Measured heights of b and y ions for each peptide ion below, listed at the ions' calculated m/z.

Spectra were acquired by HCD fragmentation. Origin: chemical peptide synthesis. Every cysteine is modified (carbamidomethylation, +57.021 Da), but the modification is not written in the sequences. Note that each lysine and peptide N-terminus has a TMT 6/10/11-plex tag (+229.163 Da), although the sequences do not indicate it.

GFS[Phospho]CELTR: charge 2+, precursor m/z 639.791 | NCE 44
175.119 : 100% "y1"
276.167 : 18% "y2"
287.192 : 35% "b1"
389.251 : 33% "y3"
434.260 : 19% "b2"
518.293 : 7% "y4"
678.324 : 9% "y5"

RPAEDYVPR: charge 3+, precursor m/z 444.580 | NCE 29
175.119 : 16% "y1"
193.639 : 8% "b1²⁺"
267.655 : 1% "y4²⁺"
272.172 : 28% "y2"
277.684 : 2% "b3²⁺"
342.206 : 13% "b4²⁺"
371.240 : 14% "y3"
386.271 : 3% "b1"
399.719 : 100% "b5²⁺"
473.735 : 3% "y8²⁺"
481.251 : 22% "b6²⁺"
530.785 : 28% "b7²⁺"
534.303 : 48% "y4"
579.311 : 2% "b8²⁺"
649.330 : 14% "y5"
778.373 : 3% "y6"
798.431 : 2% "b5"
946.463 : 3% "y8"
961.494 : 4% "b6"

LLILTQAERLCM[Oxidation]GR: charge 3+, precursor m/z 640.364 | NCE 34
343.254 : 100% "b1"
404.699 : 50% "y6²⁺"
456.338 : 50% "b2"
569.422 : 100% "b3"
682.506 : 100% "b4"

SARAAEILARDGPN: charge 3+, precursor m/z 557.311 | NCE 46
133.061 : 10% "y1"
230.114 : 63% "y2"
272.674 : 56% "b3²⁺"
287.135 : 13% "y3"
308.192 : 7% "b4²⁺"
317.202 : 20% "b1"
343.711 : 10% "b5²⁺"
388.239 : 29% "b2"
402.162 : 4% "y4"
408.232 : 100% "b6²⁺"
464.774 : 59% "b7²⁺"
521.316 : 61% "b8²⁺"
544.340 : 2% "b3"
556.835 : 28% "b9²⁺"
558.263 : 4% "y5"
629.300 : 18% "y6"
634.885 : 2% "b10²⁺"
692.399 : 2% "b11²⁺"
742.384 : 22% "y7"
769.436 : 2% "b13²⁺"
815.457 : 9% "b6"
855.468 : 10% "y8"
928.541 : 6% "b7"
984.511 : 4% "y9"
1041.625 : 3% "b8"
1055.548 : 3% "y10"
1112.662 : 2% "b9"
1126.585 : 3% "y11"

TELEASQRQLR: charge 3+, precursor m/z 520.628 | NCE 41
175.119 : 66% "y1"
286.685 : 3% "y4²⁺"
288.203 : 12% "y2"
331.218 : 16% "b1"
350.714 : 4% "y5²⁺"
394.230 : 4% "y6²⁺"
416.262 : 20% "y3"
429.749 : 52% "y7²⁺"
460.260 : 100% "b2"
494.270 : 4% "y8²⁺"
550.812 : 18% "y9²⁺"
572.363 : 3% "y4"
572.812 : 16% "b8²⁺"
573.345 : 66% "b3"
615.333 : 10% "y10²⁺"
636.841 : 10% "b9²⁺"
693.383 : 13% "b10²⁺"
702.387 : 97% "b4"
773.424 : 13% "b5"
787.453 : 1% "y6"
858.490 : 2% "y7"
860.456 : 4% "b6"
987.533 : 3% "y8"
988.515 : 2% "b7"
1229.660 : 1% "y10"

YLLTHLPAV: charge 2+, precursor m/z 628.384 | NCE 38
118.086 : 1% "y1"
189.123 : 13% "y2"
286.176 : 88% "y3"
393.234 : 16% "b1"
399.260 : 6% "y4"
429.258 : 44% "b5²⁺"
485.800 : 8% "b6²⁺"
506.318 : 24% "b2"
534.326 : 2% "b7²⁺"
569.845 : 1% "b8²⁺"
619.402 : 37% "b3"
720.449 : 100% "b4"
857.508 : 37% "b5"
970.592 : 8% "b6"

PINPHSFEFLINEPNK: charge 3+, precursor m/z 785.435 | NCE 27
294.189 : 9% "y3²⁺"
376.276 : 5% "y1"
394.734 : 4% "b5²⁺"
415.732 : 1% "y5²⁺"
438.250 : 9% "b6²⁺"
472.274 : 2% "y6²⁺"
490.319 : 4% "y2"
511.785 : 5% "b7²⁺"
554.350 : 4% "b3"
576.306 : 44% "b8²⁺"
587.371 : 90% "y3"
649.840 : 84% "b9²⁺"
706.382 : 100% "b10²⁺"
716.414 : 16% "y4"
762.924 : 45% "b11²⁺"
788.462 : 5% "b5"
819.946 : 28% "b12²⁺"
830.457 : 47% "y5"
884.467 : 61% "b13²⁺"
943.541 : 20% "y6"
1056.625 : 6% "y7"
1151.605 : 2% "b8"
1203.693 : 3% "y8"
1298.673 : 1% "b9"
1332.736 : 2% "y9"
1411.757 : 1% "b10"
1524.841 : 1% "b11"

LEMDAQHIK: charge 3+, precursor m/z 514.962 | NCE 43
313.713 : 18% "y3²⁺"
343.254 : 18% "b1"
376.276 : 100% "y1"
472.297 : 37% "b2"
489.360 : 65% "y2"
527.763 : 1% "b7²⁺"
603.337 : 11% "b3"
718.364 : 63% "b4"
789.401 : 14% "b5"
917.460 : 11% "b6"

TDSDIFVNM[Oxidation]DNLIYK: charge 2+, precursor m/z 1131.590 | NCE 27
331.218 : 12% "b1"
376.276 : 72% "y1"
446.245 : 68% "b2"
533.277 : 10% "b3"
539.339 : 90% "y2"
648.304 : 100% "b4"
652.423 : 31% "y3"
761.388 : 52% "b5"
765.507 : 11% "y4"
879.550 : 69% "y5"
908.456 : 41% "b6"
994.577 : 11% "y6"
1007.525 : 51% "b7"
1121.568 : 15% "b8"
1141.612 : 7% "y7"
1255.655 : 22% "y8"
1268.603 : 5% "b9"
1354.724 : 10% "y9"
1383.630 : 17% "b10"
1501.792 : 14% "y10"
1610.757 : 3% "b12"
1614.876 : 10% "y11"
1723.841 : 9% "b13"
1816.935 : 3% "y13"
1886.904 : 3% "b14"

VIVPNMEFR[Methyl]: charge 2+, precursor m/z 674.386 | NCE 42
189.135 : 67% "y1"
329.239 : 100% "b1"
336.203 : 65% "y2"
442.323 : 92% "b2"
541.391 : 91% "b3"
596.286 : 4% "y4"
710.329 : 3% "y5"
752.487 : 31% "b5"
807.382 : 40% "y6"
883.527 : 5% "b6"
906.450 : 15% "y7"
1012.570 : 7% "b7"
1019.534 : 26% "y8"

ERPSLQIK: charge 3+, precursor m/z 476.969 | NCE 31
245.184 : 2% "y2²⁺"
258.161 : 22% "b2²⁺"
350.203 : 11% "b4²⁺"
359.213 : 7% "b1"
365.755 : 2% "y4²⁺"
376.276 : 90% "y1"
406.745 : 12% "b5²⁺"
457.797 : 11% "y6²⁺"
470.774 : 52% "b6²⁺"
489.360 : 100% "y2"
515.314 : 11% "b2"
527.316 : 17% "b7²⁺"
535.848 : 13% "y7²⁺"
617.418 : 52% "y3"
730.502 : 10% "y4"
812.483 : 7% "b5"
914.587 : 16% "y6"
940.541 : 5% "b6"

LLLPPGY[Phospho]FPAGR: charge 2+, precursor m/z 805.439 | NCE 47
175.119 : 16% "y1"
232.140 : 12% "y2"
303.178 : 3% "y3"
343.254 : 100% "b1"
400.230 : 20% "y4"
456.338 : 58% "b2"
472.705 : 2% "y8²⁺"
547.299 : 6% "y5"
569.422 : 21% "b3"
790.328 : 1% "y6"
820.549 : 1% "b6"
847.350 : 5% "y7"
944.403 : 7% "y8"
1041.455 : 5% "y9"

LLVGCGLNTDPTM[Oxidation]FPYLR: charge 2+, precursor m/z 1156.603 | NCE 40
175.119 : 22% "y1"
288.203 : 3% "y2"
343.254 : 100% "b1"
451.266 : 3% "y3"
456.338 : 84% "b2"
548.319 : 19% "y4"
555.407 : 34% "b3"
612.428 : 14% "b4"
695.388 : 12% "y5"
772.459 : 12% "b5"
829.480 : 17% "b6"
942.564 : 12% "b7"
1040.523 : 10% "y8"
1056.607 : 12% "b8"
1157.655 : 2% "b9"
1272.682 : 29% "b10"

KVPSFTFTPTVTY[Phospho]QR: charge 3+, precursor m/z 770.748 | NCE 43
175.119 : 66% "y1"
294.218 : 64% "b1²⁺"
303.178 : 17% "y2"
343.752 : 57% "b2²⁺"
435.794 : 100% "b4²⁺"
472.716 : 8% "y7²⁺"
509.328 : 79% "b5²⁺"
546.207 : 17% "y3"
559.852 : 94% "b6²⁺"
587.428 : 96% "b1"
633.387 : 28% "b7²⁺"
647.255 : 41% "y4"
683.910 : 25% "b8²⁺"
686.497 : 54% "b2"
746.323 : 32% "y5"
847.371 : 35% "y6"
870.581 : 11% "b4"
944.424 : 82% "y7"
1017.650 : 10% "b5"
1045.471 : 11% "y8"
1118.697 : 7% "b6"
1192.540 : 7% "y9"